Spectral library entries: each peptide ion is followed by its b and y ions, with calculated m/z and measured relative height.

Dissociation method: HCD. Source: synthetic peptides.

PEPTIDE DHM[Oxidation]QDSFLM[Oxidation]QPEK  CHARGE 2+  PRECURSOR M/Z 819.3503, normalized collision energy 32
147.113[9.0] (y1+)
253.093[100.0] (b2+)
276.155[4.0] (y2+)
373.208[71.0] (y3+)
400.129[19.0] (b3+)
501.267[7.0] (y4+)
528.187[8.0] (b4+)
643.214[10.0] (b5+)
648.302[11.0] (y5+)
693.307[2.0] (y11++)
761.386[10.0] (y6+)
761.837[12.0] (y12++)
877.315[6.0] (b7+)
908.455[5.0] (y7+)
990.399[12.0] (b8+)
995.487[17.0] (y8+)
1110.514[13.0] (y9+)
1137.434[7.0] (b9+)
1238.572[16.0] (y10+)
1265.493[6.0] (b10+)
1385.608[8.0] (y11+)

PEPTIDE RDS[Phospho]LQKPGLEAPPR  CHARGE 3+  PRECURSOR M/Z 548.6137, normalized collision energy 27
175.119[3.0] (y1+)
272.135[16.0] (b2+)
272.172[2.0] (y2+)
369.224[17.0] (y3+)
404.689[4.0] (b6++)
418.735[100.0] (y8++)
439.134[5.0] (b3+)
440.262[25.0] (y4+)
453.216[7.0] (b7++)
481.726[3.0] (b8++)
482.782[18.0] (y9++)
538.268[8.0] (b9++)
546.812[3.0] (y10++)
569.304[32.0] (y5+)
602.790[8.0] (b10++)
638.308[7.0] (b11++)
680.276[41.0] (b5+)
682.388[9.0] (y6+)
686.853[9.0] (y12++)
739.410[21.0] (y7+)
808.371[33.0] (b6+)
836.462[75.0] (y8+)
964.557[3.0] (y9+)

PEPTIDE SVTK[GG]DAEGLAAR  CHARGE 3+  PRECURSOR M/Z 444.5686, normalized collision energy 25
175.119[4.0] (y1+)
187.108[23.0] (b2+)
215.642[2.0] (y4++)
244.153[1.0] (y5++)
246.156[8.0] (y2+)
288.155[2.0] (b3+)
317.193[33.0] (y3+)
344.193[9.0] (y7++)
430.277[8.0] (y4+)
487.299[45.0] (y5+)
522.775[12.0] (y9++)
573.299[100.0] (y10++)
616.341[14.0] (y6+)
622.833[2.0] (y11++)
645.320[1.0] (b5+)
687.378[9.0] (y7+)
802.405[25.0] (y8+)
845.400[1.0] (b7+)
902.421[3.0] (b8+)

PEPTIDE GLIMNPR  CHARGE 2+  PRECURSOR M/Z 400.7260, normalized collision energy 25
171.113[16.0] (b2+)
175.119[5.0] (y1+)
272.172[9.0] (y2+)
284.197[8.0] (b3+)
315.673[12.0] (y5++)
386.215[33.0] (y3+)
517.255[100.0] (y4+)
630.339[83.0] (y5+)

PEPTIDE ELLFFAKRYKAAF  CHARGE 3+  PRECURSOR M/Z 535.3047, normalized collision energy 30
166.086[30.0] (y1+)
237.123[4.0] (y2+)
243.134[16.0] (b2+)
308.160[1.0] (y3+)
356.218[2.0] (b3+)
378.214[1.0] (y6++)
442.261[5.0] (y7++)
477.780[22.0] (y8++)
503.298[1.0] (b8++)
551.314[71.0] (y9++)
624.848[100.0] (y10++)
681.390[76.0] (y11++)
719.914[5.0] (b12++)
721.392[2.0] (b6+)
737.932[5.0] (y12++)
755.420[3.0] (y6+)
883.515[4.0] (y7+)
954.552[4.0] (y8+)
1101.620[2.0] (y9+)

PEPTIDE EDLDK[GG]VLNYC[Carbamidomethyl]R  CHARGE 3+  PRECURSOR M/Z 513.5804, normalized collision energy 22
175.119[2.0] (y1+)
245.077[6.0] (b2+)
249.610[3.0] (y3++)
306.632[5.0] (y4++)
335.150[7.0] (y2+)
358.167[3.0] (b5++)
363.174[16.0] (y5++)
407.701[2.0] (b6++)
412.708[3.0] (y6++)
464.243[2.0] (b7++)
473.188[1.0] (b4+)
498.213[29.0] (y3+)
533.777[4.0] (y7++)
591.290[12.0] (y8++)
612.256[100.0] (y4+)
647.832[13.0] (y9++)
705.346[4.0] (y10++)
715.326[2.0] (b5+)
725.340[36.0] (y5+)
814.394[9.0] (b6+)
824.408[4.0] (y6+)
927.478[2.0] (b7+)

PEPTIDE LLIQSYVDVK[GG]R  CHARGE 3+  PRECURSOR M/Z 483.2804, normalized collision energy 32
175.119[12.0] (y1+)
227.175[34.0] (b2+)
258.666[4.0] (y3++)
316.180[2.0] (y4++)
340.259[4.0] (b3+)
365.714[3.0] (y5++)
417.257[20.0] (y2+)
447.246[2.0] (y6++)
468.318[3.0] (b4+)
516.325[31.0] (y3+)
555.350[4.0] (b5+)
631.352[100.0] (y4+)
718.413[2.0] (b6+)
730.421[47.0] (y5+)
893.484[23.0] (y6+)
980.516[62.0] (y7+)
1108.575[8.0] (y8+)

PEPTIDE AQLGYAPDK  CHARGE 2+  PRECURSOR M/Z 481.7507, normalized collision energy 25
147.113[1.0] (y1+)
200.103[66.0] (b2+)
313.187[9.0] (b3+)
359.193[18.0] (y3+)
382.203[2.0] (y7++)
430.230[9.0] (y4+)
446.232[2.0] (y8++)
593.293[5.0] (y5+)
650.314[55.0] (y6+)
763.398[100.0] (y7+)

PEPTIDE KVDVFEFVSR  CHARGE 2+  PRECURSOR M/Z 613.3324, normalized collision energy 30
175.119[4.0] (y1+)
228.171[12.0] (b2+)
262.151[4.0] (y2+)
343.198[15.0] (b3+)
361.219[3.0] (y3+)
442.266[10.0] (b4+)
508.288[12.0] (y4+)
589.334[3.0] (b5+)
637.330[18.0] (y5+)
718.377[3.0] (b6+)
784.399[52.0] (y6+)
883.467[27.0] (y7+)
964.514[3.0] (b8+)
998.494[100.0] (y8+)
1097.563[45.0] (y9+)

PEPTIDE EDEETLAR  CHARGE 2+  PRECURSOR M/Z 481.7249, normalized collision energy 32
175.119[43.0] (y1+)
245.077[17.0] (b2+)
246.156[70.0] (y2+)
359.240[49.0] (y3+)
374.119[6.0] (b3+)
460.288[100.0] (y4+)
589.330[66.0] (y5+)
718.373[44.0] (y6+)
833.400[16.0] (y7+)

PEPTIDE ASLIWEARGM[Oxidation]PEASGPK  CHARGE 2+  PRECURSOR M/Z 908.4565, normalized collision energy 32
147.113[10.0] (y1+)
159.076[5.0] (b2+)
244.166[100.0] (y2+)
272.160[40.0] (b3+)
301.187[95.0] (y3+)
385.245[30.0] (b4+)
388.219[75.0] (y4+)
459.256[60.0] (y5+)
685.352[80.0] (y7+)
716.338[15.0] (y13++)
772.880[5.0] (y14++)
927.505[20.0] (b8+)
1116.547[5.0] (y11+)
1131.562[30.0] (b10+)
1357.657[5.0] (b12+)
1428.694[5.0] (b13+)
1431.669[5.0] (y13+)

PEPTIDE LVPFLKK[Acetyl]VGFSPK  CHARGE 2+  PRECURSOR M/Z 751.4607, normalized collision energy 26
213.160[3.0] (b2+)
244.166[2.0] (y2+)
331.198[2.0] (y3+)
523.324[2.0] (y9++)
535.287[1.0] (y5+)
634.356[1.0] (y6+)
645.384[100.0] (y11++)
694.919[3.0] (y12++)
804.461[3.0] (y7+)
932.556[3.0] (y8+)
1045.641[2.0] (y9+)
1258.756[1.0] (b11+)
1289.762[8.0] (y11+)

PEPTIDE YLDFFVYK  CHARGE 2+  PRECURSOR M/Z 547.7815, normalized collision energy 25
147.113[2.0] (y1+)
277.155[24.0] (b2+)
310.176[7.0] (y2+)
392.182[6.0] (b3+)
409.245[3.0] (y3+)
466.250[1.0] (y7++)
556.313[4.0] (y4+)
703.381[11.0] (y5+)
785.387[1.0] (b6+)
818.408[100.0] (y6+)
931.492[25.0] (y7+)